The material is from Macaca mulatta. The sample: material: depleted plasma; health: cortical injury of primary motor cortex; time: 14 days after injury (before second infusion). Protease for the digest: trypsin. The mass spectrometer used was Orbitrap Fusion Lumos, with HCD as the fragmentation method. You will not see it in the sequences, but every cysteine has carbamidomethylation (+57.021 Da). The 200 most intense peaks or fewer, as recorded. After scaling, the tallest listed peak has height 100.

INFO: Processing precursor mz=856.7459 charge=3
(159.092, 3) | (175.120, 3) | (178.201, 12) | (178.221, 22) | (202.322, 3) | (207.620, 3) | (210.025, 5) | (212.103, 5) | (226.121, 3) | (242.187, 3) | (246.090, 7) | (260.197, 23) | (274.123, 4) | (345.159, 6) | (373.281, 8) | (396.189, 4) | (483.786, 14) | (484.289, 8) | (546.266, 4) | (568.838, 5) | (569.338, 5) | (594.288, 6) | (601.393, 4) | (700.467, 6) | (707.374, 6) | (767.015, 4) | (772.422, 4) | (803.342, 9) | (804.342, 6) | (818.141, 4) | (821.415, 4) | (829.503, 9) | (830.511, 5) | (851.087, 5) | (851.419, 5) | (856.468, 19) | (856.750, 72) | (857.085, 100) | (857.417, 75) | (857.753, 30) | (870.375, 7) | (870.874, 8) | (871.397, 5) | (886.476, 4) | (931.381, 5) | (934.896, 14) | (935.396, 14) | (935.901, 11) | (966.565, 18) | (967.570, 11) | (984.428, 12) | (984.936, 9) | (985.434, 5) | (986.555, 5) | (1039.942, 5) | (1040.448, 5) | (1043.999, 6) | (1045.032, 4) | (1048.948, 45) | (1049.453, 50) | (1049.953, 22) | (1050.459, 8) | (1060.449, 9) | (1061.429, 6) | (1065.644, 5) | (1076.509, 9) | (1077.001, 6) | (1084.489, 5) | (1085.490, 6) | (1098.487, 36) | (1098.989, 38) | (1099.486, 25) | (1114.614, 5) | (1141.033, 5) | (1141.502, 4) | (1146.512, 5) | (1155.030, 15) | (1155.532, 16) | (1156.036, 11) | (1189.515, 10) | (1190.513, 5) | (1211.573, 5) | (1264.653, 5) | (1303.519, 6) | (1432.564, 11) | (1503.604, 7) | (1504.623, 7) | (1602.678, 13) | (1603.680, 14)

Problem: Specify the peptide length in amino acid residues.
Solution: Length: 23 residues.

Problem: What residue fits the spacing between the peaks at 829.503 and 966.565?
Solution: The spacing comes out at 137.062. That corresponds to histidine (H), residue mass 137.059.

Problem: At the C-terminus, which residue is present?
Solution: Lysine, symbol K.

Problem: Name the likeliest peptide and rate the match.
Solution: VGDRDMEQEEGGEAVHEVEVIIK
Chance of being right: 99%

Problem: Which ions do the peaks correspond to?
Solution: 857.085 precursor(3+)+i, 857.417 precursor(3+)+2i, 856.750 precursor(3+), 1049.453 b19(2+)+i, 1048.948 b19(2+), 1098.989 b20(2+)+i, 1098.487 b20(2+), 857.753 precursor(3+)+3i, 1099.486 b20(2+)+2i, 260.197 y2, 1049.953 b19(2+)+2i, 966.565 y8, 1155.532 b21(2+)+i, 1155.030 b21(2+), 483.786 y8(2+), 1603.680 b15+i, 935.396 b17(2+)+i, 934.896 b17(2+), 1602.678 b15, 984.428 b18(2+), 935.901 b17(2+)+2i, 1156.036 b21(2+)+2i, 967.570 y8+i, 1432.564 b13, 803.342 b7, 1060.449 b9, 984.936 b18(2+)+i, 829.503 y7, 1050.459 b19(2+)+3i, 870.874 b16(2+)+i, 373.281 y3, 484.289 y8(2+)+i, 870.375 b16(2+), 1503.604 b14, 700.467 y6, 804.342 b7+i, 1303.519 b12, 569.338 y10(2+)+i, 830.511 y7+i, 1211.573 b22(2+), 851.087 precursor-NH3(3+), 931.381 b8, 1039.942 b19-H2O(2+), 1065.644 y9, 851.419 precursor-NH3(3+)+i, 1040.448 b19-H2O(2+)+i, 1146.512 b21-NH3(2+), 568.838 y10(2+), 985.434 b18(2+)+2i, 601.393 y5, 242.187 y2-H2O

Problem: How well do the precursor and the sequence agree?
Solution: Calc. m/z 856.7464, error -0.6 ppm.

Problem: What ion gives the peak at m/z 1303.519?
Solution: What appears at m/z 1303.519 is b12, namely the first 12 residues (VGDRDMEQEEGG), charge 1+.

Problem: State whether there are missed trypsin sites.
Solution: Missed cleavages: 1; C-terminal to R4.

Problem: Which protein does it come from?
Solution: Coagulation factor X (F10, F7HM21), residues 288 to 310; the same sequence is also encoded elsewhere (other genes: 1).